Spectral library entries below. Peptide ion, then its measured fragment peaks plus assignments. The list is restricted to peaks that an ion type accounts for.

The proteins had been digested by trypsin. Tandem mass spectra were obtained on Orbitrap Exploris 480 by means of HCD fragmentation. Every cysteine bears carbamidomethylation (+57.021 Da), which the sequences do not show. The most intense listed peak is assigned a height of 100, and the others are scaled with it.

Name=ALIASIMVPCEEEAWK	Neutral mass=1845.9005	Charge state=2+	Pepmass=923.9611
MZ, int (%), annotation
129.102, 2, y1-H2O
147.113, 5, y1
157.133, 6, a2
185.128, 18, b2
199.180, 2, internal LI-CO
201.123, 2, internal SI
227.176, 5, internal LI
254.149, 5, internal IAS-H2O
272.159, 4, internal IAS
298.212, 20, b3
314.154, 5, internal SIM-H2O
332.162, 5, internal SIM
333.194, 2, y2
341.256, 2, a4
369.249, 8, b4
404.228, 2, y3
428.287, 2, a5
438.271, 17, b5-H2O
456.282, 8, b5
516.176, 2, internal PCEE
533.274, 3, y4
551.355, 13, b6-H2O
645.217, 5, internal PCEEE
662.318, 3, y5
682.393, 4, b7-H2O
700.411, 7, b7
716.254, 8, internal PCEEEA
781.469, 3, b8-H2O
799.464, 2, b8
951.392, 2, y7
1048.440, 100, y8
1147.509, 27, y9
1278.549, 40, y10
1391.629, 10, y11
1478.662, 17, y12
1549.705, 10, y13
//
Chance of being right: 0.99

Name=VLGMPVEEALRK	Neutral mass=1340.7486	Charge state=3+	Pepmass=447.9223
MZ, int (%), annotation
102.055, 34, Imm-E
104.053, 25, Imm-M
129.102, 32, y1-H2O
130.086, 8, y1-NH3
147.113, 16, y1
185.165, 100, a2
213.159, 29, b2
270.182, 13, b3
286.119, 6, internal GMP
326.169, 8, internal PVE
471.273, 79, y8^2
487.329, 19, y4
565.303, 20, y10^2
599.352, 11, y5-NH3
621.849, 6, y11^2
745.420, 50, y6
844.487, 17, y7
941.536, 42, y8
//
Chance of being right: 0.99